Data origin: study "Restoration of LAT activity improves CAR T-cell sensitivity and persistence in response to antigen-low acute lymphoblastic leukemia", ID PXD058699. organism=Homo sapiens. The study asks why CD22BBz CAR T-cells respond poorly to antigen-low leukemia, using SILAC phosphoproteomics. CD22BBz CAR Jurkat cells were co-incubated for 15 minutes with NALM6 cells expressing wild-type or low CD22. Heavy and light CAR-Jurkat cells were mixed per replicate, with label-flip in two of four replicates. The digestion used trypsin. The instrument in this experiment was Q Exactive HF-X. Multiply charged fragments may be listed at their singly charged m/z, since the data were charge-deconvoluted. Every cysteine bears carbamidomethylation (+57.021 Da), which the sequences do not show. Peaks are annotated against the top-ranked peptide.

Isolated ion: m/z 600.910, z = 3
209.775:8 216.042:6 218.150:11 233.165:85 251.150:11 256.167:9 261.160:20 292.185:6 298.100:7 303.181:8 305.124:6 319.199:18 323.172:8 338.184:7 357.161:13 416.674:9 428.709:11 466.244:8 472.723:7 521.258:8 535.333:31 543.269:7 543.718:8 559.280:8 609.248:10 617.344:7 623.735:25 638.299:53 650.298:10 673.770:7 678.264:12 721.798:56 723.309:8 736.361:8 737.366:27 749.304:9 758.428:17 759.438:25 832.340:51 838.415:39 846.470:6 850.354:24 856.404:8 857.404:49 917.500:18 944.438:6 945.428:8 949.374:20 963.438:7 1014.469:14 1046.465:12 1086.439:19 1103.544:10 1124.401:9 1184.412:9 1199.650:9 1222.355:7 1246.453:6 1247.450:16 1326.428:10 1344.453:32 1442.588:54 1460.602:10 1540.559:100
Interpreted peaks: 218.150 [y2]; 319.199 [y3]; 521.258 [y5]; 650.298 [y6]; 1184.412 [y10]; 1344.453 [y11]; 1540.559 [y13]; 261.160 [b2]; 949.374 [y9-H3PO4]; 1086.439 [y10-H3PO4]; 543.718 [y10-H3PO4^2+]; 1246.453 [y11-H3PO4]; 1326.428 [y11-H2O]; 623.735 [y11-H3PO4^2+]; 1442.588 [y13-H3PO4]; 721.798 [y13-H3PO4^2+]; 736.361 [b6-H2O]; 233.165 [a2]; 357.161 [PVC internal]; 609.248 [PVCHD internal]
Candidate: LFPVCHDS(+79.97)DESDTAK, probability 98%
Elemental formula: C72H110N19O31PS
Calculated monoisotopic mass: 1799.7073 Da
Bond coverage: 7 of 14
Protein's organism: Homo sapiens
Neutral mass: 1799.708 Da